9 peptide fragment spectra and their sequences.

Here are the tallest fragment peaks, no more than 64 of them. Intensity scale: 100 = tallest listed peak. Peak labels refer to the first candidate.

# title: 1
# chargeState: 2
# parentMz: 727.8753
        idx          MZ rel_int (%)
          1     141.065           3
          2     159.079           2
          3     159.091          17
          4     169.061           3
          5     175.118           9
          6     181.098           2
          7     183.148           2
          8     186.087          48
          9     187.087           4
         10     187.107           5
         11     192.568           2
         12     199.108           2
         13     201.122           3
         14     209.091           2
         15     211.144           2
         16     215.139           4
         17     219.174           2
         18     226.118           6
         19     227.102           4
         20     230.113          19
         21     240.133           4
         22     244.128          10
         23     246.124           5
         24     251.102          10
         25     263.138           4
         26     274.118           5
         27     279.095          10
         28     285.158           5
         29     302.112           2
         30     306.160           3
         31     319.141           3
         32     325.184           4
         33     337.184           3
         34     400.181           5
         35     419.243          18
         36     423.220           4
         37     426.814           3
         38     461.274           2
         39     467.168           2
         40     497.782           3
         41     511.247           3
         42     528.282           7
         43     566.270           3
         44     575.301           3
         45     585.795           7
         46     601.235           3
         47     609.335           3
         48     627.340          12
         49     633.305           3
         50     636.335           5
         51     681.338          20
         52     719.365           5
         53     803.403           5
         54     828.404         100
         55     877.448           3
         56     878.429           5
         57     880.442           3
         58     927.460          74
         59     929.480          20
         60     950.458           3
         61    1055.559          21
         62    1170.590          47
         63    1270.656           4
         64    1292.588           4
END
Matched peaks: 169.061: b2-NH3, 175.118: y1, 186.087: b2, 244.128: int. DK, 285.158: b3, 306.160: y2, 400.181: b4, 419.243: y3, 511.247: b5-NH3, 528.282: b5, 575.301: b10 2+, 585.795: y9 2+, 609.335: b6-H2O, 627.340: b6, 681.338: y5, 719.365: p-NH3 2+, 828.404: y6, 927.460: y7, 1055.559: y8, 1170.590: y9
Sequence: ANVDKVFFDLMR
Confidence: 99%
Other candidates: none found
Monoisotopic mass: 1453.7388 Da | Precursor neutral mass: 1453.736 Da | Order not fixed by the main ion series: A1-N2, F8-D9

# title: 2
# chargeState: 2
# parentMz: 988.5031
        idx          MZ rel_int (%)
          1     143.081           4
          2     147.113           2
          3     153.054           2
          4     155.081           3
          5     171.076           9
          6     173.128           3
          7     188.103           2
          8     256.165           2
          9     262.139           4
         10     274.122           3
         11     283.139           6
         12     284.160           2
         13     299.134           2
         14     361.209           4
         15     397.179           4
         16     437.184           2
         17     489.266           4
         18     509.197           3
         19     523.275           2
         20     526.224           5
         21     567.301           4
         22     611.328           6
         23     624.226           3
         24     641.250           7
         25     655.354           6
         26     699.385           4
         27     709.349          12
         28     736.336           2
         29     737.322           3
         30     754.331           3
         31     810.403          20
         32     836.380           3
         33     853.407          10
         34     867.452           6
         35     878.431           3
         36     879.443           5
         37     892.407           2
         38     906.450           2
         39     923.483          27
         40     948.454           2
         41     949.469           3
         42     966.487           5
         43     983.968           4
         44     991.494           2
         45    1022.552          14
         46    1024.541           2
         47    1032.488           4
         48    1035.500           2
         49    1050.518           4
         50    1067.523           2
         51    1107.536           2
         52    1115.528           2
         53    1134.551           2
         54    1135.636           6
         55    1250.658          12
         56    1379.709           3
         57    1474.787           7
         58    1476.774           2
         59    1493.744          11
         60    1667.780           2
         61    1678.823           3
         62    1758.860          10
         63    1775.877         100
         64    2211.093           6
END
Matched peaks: 147.113: y1, 155.081: int. PG, 173.128: a2, 262.139: y2, 283.139: int. PGQ, 361.209: y3, 489.266: y4, 526.224: int. PGQNE, 641.250: int. PGQNED, 709.349: y6, 810.403: y7, 879.443: y16-H2O 2+, 906.450: y8-NH3, 923.483: y8, 1022.552: y9, 1035.500: b10-H2O, 1135.636: y10, 1250.658: y11, 1379.709: y12, 1493.744: y13, 1678.823: y15, 1758.860: y16-NH3, 1775.877: y16
Sequence: SLPGQNEDLVLTGYQVDK
Confidence: 99%
Other candidates: none found
Monoisotopic mass: 1974.9898 Da | Protein: Cystatin-A (CSTA, P01040) | Position in protein: 72-89 | Taxon: Homo sapiens | Precursor neutral mass: 1974.992 Da | Order not fixed by the main ion series: S1-L2, G4-Q5, G13-Y14

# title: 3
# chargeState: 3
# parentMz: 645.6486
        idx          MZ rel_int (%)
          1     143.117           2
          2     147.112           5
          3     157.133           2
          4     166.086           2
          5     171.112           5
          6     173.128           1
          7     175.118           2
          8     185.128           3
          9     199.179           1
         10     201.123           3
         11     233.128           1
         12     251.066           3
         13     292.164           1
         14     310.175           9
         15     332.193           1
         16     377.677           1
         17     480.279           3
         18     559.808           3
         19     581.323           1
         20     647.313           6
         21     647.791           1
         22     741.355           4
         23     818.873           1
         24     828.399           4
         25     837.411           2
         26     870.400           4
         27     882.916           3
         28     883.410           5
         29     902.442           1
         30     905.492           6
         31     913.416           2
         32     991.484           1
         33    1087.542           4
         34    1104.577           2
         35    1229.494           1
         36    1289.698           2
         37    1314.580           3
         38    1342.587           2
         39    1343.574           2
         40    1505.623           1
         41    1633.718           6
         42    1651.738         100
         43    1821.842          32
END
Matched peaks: 143.117: a2, 147.112: y1, 171.112: b2, 292.164: y2-H2O, 310.175: y2, 480.279: y4, 581.323: y5, 741.355: y6, 870.400: y7, 882.916: y14 2+, 1633.718: y13-H2O, 1651.738: y13, 1821.842: y15
Sequence: LGLPSRDYYEC[+57.0215]TGIYK
Confidence: 99%
Other candidates: none found
Monoisotopic mass: 1933.9244 Da | Protein: Neprilysin (MME, P08473) | Position in protein: 224-239 | Taxon: Homo sapiens | Precursor neutral mass: 1933.924 Da | Order not fixed by the main ion series: P4-Y9, G13-I14

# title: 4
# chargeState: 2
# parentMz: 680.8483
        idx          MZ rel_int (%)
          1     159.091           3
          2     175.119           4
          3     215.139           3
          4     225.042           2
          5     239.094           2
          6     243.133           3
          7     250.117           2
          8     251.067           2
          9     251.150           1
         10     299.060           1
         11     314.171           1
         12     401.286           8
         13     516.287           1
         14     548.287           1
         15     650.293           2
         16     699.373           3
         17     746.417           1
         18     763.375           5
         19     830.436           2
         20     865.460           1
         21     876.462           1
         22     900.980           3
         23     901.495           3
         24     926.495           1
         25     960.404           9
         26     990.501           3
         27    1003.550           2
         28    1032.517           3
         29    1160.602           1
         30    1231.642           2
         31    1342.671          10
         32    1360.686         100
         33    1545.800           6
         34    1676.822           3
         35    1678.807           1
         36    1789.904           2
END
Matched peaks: 175.119: y1, 401.286: y3, 516.287: y8 2+, 746.417: y6, 960.404: b8, 1160.602: y9, 1231.642: y10, 1360.686: p
Sequence: EAEREVMDLLR
Confidence: 90%
Other candidates: none found
Monoisotopic mass: 1359.6816 Da | Protein: Laminin subunit gamma-1 (LAMC1, P11047) | Position in protein: 1077-1087 | Taxon: Homo sapiens | Precursor neutral mass: 1359.682 Da | Order not fixed by the main ion series: R4-E5, V6-D8

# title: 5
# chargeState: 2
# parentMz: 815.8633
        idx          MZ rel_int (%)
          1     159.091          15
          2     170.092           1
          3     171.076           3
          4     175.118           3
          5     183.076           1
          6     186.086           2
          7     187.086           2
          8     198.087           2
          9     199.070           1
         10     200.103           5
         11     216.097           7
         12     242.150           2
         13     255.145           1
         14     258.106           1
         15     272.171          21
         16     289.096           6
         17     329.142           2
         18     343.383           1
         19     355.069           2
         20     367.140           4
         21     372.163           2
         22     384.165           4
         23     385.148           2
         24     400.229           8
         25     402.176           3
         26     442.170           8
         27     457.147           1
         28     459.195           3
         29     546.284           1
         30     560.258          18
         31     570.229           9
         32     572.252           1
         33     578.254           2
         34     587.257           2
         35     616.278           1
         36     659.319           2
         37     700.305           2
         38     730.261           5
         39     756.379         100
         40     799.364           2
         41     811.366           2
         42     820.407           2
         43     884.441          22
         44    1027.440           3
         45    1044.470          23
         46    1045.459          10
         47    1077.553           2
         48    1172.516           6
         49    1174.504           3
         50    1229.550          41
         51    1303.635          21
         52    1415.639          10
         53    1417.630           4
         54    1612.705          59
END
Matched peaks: 159.091: imm. W, 175.118: y1, 186.086: int. GQ, 198.087: b2-H2O, 199.070: b2-NH3, 216.097: b2, 255.145: y2-NH3, 272.171: y2, 289.096: int. QC[+57.0215], 372.163: int. WGQ, 384.165: b3-H2O, 385.148: b3-NH3, 400.229: y3, 402.176: b3, 442.170: b4-NH3, 459.195: b4, 560.258: y4, 570.229: b5-NH3, 578.254: y9-NH3 2+, 587.257: b5, 659.319: y5, 730.261: b6-NH3, 756.379: y6, 884.441: y7, 1027.440: y8-NH3, 1044.470: y8, 1172.516: y9, 1229.550: y10, 1415.639: y11
Sequence: QSWGQC[+57.0215]QPVC[+57.0215]QPR
Confidence: 99%
Other candidates: none found
Monoisotopic mass: 1629.7140 Da | Protein: Nephronectin (NPNT, Q6UXI9) | Position in protein: 51-63 | Taxon: Homo sapiens | Precursor neutral mass: 1629.712 Da | Order not fixed by the main ion series: Q1-S2

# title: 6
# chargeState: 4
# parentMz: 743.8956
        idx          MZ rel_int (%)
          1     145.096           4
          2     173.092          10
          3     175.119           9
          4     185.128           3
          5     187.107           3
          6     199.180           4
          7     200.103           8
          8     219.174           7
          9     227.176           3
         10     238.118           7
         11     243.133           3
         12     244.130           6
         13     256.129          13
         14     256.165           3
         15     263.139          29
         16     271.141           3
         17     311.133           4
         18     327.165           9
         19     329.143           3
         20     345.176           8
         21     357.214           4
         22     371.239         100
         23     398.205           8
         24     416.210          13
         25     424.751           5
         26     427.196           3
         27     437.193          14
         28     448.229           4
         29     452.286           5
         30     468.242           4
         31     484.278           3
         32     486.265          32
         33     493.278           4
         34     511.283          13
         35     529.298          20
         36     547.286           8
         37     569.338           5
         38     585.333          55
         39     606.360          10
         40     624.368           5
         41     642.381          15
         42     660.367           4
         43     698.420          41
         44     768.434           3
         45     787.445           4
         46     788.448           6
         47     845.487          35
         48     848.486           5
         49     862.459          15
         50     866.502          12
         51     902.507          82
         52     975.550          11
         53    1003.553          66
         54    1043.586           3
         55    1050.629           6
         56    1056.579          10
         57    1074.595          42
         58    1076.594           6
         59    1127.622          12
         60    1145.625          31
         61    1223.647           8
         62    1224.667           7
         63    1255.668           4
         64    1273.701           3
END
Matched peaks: 175.119: y1, 424.751: b8-H2O 2+, 529.298: y10-NH3 2+, 547.286: y5, 569.338: b5, 660.367: y6, 848.486: b8-H2O, 862.459: y8, 866.502: b8, 975.550: y9, 1050.629: b10
Sequence: KQNVVPTVLALGSDVDM[+15.9949]DVLTTLSLGDR
Confidence: 90%
Other candidates: none found
Monoisotopic mass: 2971.5536 Da | Protein: Collagen alpha-2(VI) chain (COL6A2, P12110) | Position in protein: 966-993 | Taxon: Homo sapiens | Precursor neutral mass: 2971.553 Da | Order not fixed by the main ion series: K1-V5, P6-V8, L9-A10, L11-V19, S24-D27

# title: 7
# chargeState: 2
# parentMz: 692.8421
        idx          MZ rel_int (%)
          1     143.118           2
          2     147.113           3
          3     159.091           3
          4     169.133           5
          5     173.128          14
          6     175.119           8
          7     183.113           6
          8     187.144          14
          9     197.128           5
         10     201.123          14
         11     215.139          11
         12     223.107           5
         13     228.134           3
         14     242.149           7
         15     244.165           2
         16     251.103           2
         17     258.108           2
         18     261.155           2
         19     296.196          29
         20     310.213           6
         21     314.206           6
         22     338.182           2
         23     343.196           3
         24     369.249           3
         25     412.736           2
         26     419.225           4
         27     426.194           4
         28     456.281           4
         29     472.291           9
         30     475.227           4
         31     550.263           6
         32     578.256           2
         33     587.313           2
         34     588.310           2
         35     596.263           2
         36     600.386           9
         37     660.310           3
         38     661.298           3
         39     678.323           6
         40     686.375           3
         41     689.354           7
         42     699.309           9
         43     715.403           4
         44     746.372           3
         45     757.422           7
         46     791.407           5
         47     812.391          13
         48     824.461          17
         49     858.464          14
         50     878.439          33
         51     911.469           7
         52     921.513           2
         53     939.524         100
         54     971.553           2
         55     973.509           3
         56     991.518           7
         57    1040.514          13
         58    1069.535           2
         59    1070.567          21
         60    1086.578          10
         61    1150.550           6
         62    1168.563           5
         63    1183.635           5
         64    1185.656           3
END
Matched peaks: 147.113: y1, 187.144: a2, 197.128: b2-H2O, 215.139: b2, 261.155: y2, 343.196: b3, 456.281: b4, 686.375: b6, 699.309: y6
Sequence: TLQLETSFM[+15.9949]GNK
Confidence: 90%
Other candidates: none found
Monoisotopic mass: 1383.6704 Da | Protein: Rapamycin-insensitive companion of mTOR (RICTOR, Q6R327) | Position in protein: 1156-1167 | Taxon: Homo sapiens | Precursor neutral mass: 1383.670 Da | Order not fixed by the main ion series: T1-L2, E5-T6, S7-G10

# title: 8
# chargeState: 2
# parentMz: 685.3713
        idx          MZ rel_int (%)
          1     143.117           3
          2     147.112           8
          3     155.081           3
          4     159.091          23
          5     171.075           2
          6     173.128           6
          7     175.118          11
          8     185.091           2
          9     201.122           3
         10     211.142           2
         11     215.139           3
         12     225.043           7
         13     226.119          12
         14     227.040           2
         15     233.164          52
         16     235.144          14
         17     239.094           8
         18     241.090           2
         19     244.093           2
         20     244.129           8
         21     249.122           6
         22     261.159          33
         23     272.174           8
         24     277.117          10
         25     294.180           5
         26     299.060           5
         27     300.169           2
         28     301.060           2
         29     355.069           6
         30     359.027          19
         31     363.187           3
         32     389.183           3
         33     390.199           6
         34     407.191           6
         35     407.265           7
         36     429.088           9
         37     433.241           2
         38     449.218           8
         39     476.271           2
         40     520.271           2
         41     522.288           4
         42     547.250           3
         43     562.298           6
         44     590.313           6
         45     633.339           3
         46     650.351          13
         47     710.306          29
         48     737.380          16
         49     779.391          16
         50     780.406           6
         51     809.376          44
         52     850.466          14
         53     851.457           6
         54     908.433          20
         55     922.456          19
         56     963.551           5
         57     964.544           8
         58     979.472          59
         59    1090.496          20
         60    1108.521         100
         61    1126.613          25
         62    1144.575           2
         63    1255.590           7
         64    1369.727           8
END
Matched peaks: 147.112: y1, 226.119: b2-H2O, 244.129: b2, 363.187: y3, 389.183: b3-H2O, 407.191: b3, 476.271: y4, 520.271: b4, 590.313: y5, 737.380: y6, 850.466: y7, 963.551: y8, 1126.613: y9, 1369.727: p
Sequence: DKYLLFNLSEK
Confidence: 90%
Other candidates: none found
Monoisotopic mass: 1368.7289 Da | Protein: Tensin-2 (TNS2, Q63HR2) | Position in protein: 171-181 | Taxon: Homo sapiens | Precursor neutral mass: 1368.728 Da | Order not fixed by the main ion series: D1-K2, S9-E10

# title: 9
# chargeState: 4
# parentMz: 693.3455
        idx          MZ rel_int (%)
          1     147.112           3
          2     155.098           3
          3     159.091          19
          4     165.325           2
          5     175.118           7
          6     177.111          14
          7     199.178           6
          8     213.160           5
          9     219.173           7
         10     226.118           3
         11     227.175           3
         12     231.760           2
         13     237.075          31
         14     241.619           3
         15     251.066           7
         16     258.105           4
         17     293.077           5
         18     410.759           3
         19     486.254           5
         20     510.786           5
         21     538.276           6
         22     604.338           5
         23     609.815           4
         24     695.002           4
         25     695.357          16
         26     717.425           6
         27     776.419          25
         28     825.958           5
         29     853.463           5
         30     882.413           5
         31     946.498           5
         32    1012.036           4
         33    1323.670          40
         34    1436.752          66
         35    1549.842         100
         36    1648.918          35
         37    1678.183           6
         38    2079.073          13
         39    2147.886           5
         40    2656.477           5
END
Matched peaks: 159.091: imm. W, 175.118: y1, 199.178: int. LL-CO, 213.160: int. VL, 227.175: int. LL, 258.105: b2, 510.786: y8 2+, 538.276: y4, 609.815: y10-H2O 2+, 946.498: y16 2+, 1323.670: y11, 1436.752: y12, 1549.842: y13, 1648.918: y14
Sequence: QEFVDMEGWVLLSTDRQVVPHER
Confidence: 90%
Other candidates: none found
Monoisotopic mass: 2769.3544 Da | Protein: Laminin subunit alpha-5 (LAMA5, O15230) | Position in protein: 1645-1667 | Taxon: Homo sapiens | Precursor neutral mass: 2769.353 Da | Order not fixed by the main ion series: Q1-E2, F3-E7, G8-W9, S13-D15, R16-V19, P20-E22

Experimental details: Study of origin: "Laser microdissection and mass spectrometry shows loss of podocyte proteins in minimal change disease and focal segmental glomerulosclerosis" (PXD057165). Sample from Homo sapiens. Observational proteomic study comparing podocyte proteins in laser-microdissected glomeruli from kidney biopsies of adults with minimal change disease and primary focal segmental glomerulosclerosis against membranous nephropathy (proteinuric control) and time-zero kidney transplant biopsies (nonproteinuric control). Each case was processed and analysed separately by label-free LC-MS/MS. The digest was prepared with trypsin. Spectrometer: Q Exactive.